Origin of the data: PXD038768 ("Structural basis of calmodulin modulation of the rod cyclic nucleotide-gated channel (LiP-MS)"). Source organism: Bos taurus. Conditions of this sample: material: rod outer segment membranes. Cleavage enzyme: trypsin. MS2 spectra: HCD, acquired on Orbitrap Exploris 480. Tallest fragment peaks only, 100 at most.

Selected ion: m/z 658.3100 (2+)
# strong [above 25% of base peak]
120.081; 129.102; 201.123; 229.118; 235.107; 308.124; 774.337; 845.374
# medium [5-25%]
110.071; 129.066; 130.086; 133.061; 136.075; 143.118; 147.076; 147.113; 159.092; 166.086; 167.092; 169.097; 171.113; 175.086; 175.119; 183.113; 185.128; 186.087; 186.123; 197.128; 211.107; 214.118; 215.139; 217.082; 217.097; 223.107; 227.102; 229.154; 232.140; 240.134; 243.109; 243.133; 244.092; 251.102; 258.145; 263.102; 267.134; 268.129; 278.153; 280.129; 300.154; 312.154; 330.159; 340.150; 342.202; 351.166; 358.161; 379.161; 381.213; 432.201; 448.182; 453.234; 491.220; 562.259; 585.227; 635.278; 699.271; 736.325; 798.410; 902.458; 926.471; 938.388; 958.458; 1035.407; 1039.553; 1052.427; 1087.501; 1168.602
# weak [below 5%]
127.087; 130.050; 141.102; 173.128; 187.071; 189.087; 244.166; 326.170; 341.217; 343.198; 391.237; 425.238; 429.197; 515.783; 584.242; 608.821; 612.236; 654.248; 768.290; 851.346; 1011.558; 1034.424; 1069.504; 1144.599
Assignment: EVELADPAGSDGR
Probability: 0.99
Other contenders: n/a
Modifications: none; Molecular formula: C53H86N16O23; Calculated monoisotopic mass: 1314.6052 Da; Precursor error: +0.2 ppm; Explained intensity: 30%; Precursor neutral mass: 1314.605 Da
Fragment matches: 201.123: a2+, 774.337: y8+, 845.374: y9+, 229.118: b2+, 340.150: b3-H2O+, 232.140: y2+, 211.107: b2-H2O+, 958.458: y10+, 358.161: b3+, 1087.501: y11+, 175.119: y1+, 342.202: VEL internal, 330.159: y7++, 491.220: y5+, 562.259: y6+, 300.154: LAD internal, 379.161: y8-NH3++, 453.234: b4-H2O+, 429.197: ELAD internal